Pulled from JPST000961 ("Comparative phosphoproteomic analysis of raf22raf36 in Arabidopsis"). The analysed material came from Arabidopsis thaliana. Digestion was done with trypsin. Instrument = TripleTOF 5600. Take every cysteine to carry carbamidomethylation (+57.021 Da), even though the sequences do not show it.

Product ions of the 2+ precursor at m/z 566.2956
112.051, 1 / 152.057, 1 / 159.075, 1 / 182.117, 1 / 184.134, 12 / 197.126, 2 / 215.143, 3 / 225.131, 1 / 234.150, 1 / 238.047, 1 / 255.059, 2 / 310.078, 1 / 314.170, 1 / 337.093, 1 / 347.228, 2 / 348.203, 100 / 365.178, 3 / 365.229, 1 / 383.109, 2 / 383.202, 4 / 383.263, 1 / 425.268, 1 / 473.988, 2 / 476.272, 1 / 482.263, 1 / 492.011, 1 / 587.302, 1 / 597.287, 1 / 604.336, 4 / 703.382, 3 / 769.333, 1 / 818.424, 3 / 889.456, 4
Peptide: EIADVQEISK (90%)
Bonds covered: 6 of 9 | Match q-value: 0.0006 | Organism: Arabidopsis thaliana | Residues the ladder does not order: E1-I2, D4-V5, S9-K10
Annotation: 215.143 a2 | 234.150 y2 | 314.170 b3 | 347.228 y3 | 476.272 y4 | 587.302 y5-NH3 | 604.336 y5 | 818.424 y7 | 889.456 y8